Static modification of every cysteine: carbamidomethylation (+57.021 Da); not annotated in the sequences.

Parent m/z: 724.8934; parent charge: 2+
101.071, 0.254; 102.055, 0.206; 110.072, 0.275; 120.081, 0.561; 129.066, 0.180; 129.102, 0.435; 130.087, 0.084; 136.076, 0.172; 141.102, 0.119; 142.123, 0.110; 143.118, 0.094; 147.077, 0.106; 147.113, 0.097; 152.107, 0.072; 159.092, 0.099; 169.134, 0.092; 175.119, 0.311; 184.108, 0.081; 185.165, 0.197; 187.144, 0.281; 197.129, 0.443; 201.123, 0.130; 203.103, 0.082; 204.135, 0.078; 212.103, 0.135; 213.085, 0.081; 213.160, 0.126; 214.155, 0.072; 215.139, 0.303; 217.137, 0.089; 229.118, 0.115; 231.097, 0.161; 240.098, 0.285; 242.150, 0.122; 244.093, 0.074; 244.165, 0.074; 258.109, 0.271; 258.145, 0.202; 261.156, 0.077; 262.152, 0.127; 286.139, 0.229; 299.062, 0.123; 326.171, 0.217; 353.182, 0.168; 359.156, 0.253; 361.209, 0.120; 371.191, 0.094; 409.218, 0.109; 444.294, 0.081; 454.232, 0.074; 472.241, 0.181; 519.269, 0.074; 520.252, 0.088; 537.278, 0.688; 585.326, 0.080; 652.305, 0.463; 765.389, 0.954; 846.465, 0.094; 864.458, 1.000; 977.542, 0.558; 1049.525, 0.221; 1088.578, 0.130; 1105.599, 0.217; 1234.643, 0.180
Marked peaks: 175.119 (y1) | 262.152 (y2) | 409.218 (y3) | 537.278 (y4) | 652.305 (y5) | 765.389 (y6) | 864.458 (y7) | 977.542 (y8) | 1105.599 (y9) | 1234.643 (y10) | 215.139 (b2) | 472.241 (b4) | 585.326 (b5) | 519.269 (y4-H2O) | 520.252 (y4-NH3) | 1088.578 (y9-NH3) | 197.129 (b2-H2O) | 326.171 (b3-H2O) | 454.232 (b4-H2O) | 187.144 (a2) | 185.165 (LV-CO internal) | 201.123 (LD-CO internal) | 203.103 (TE-CO internal) | 213.085 (TE-H2O internal) | 213.160 (LV internal) | 214.155 (QL-CO internal) | 229.118 (LD internal) | 231.097 (TE internal) | 240.098 (EQ-H2O internal) | 242.150 (QL internal) | 244.093 (DQ internal) | 258.109 (EQ internal) | 353.182 (EQL-H2O internal) | 359.156 (TEQ internal) | 371.191 (EQL internal) | 101.071 (immonium Q) | 102.055 (immonium E) | 120.081 (immonium F)
Best candidate: LTEQLVLDQFSR - 99%
Mods: none
Molecular formula: C64H105N17O21
Theoretical neutral mass: 1447.7671 Da
Precursor mass error: +3.6 ppm
Residues whose order the peaks leave open: L1-T2

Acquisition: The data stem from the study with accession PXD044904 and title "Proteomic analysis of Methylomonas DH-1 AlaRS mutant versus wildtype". Material from Methylomonas sp. was analysed. Digest: trypsin. Setup: Q Exactive Plus, HCD.